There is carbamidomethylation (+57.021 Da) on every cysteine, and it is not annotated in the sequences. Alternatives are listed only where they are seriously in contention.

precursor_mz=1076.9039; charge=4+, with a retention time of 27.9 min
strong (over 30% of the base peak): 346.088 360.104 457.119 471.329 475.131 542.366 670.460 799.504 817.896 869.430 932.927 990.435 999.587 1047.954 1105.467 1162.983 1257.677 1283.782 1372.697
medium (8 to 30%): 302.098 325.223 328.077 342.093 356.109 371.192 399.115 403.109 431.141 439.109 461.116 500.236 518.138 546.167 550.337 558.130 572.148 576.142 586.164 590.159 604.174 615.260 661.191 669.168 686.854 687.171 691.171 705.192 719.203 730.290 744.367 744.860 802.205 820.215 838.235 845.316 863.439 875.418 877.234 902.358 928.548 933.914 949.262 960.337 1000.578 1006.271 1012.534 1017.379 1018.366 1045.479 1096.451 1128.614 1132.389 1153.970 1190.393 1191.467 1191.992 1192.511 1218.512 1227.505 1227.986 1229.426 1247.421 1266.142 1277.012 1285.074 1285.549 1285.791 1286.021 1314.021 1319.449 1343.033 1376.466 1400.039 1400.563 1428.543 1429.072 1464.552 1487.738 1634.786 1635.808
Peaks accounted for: -
Peptide: unidentified

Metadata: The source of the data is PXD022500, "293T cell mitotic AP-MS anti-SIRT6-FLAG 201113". Species sampled: Homo sapiens. Proteolysis: trypsin. MS/MS on Q Exactive HF, fragmentation by HCD.